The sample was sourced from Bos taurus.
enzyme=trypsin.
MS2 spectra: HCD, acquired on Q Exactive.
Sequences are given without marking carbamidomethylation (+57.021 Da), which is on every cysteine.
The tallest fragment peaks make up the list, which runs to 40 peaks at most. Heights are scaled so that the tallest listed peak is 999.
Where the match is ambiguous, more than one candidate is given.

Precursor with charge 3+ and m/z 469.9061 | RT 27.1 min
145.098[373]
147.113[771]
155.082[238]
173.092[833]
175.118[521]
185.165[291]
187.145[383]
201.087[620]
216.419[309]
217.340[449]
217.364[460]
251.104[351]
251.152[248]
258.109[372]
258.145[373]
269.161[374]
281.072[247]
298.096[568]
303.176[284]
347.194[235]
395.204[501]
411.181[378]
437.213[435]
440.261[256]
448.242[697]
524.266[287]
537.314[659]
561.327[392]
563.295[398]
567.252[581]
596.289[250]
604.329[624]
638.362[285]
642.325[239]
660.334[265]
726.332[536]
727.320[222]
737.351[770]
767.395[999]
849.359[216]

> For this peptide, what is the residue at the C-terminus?
Lysine, symbol K.

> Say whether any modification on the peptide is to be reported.
No reportable modification.

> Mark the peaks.
147.113 = y1 +K, 642.325 = y5, 298.096 = b2 +CH, 411.181 = b3 +L, 524.266 = b4 +L, 258.145 = y2-NH3

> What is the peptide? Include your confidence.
{"CHLLIEHETQK": "very strong, 99%"}
Probably co-isolated: YKPESDELTAEK [z=3] - 347.194 = y3, 448.242 = y4, 561.327 = y5, 849.359 = b7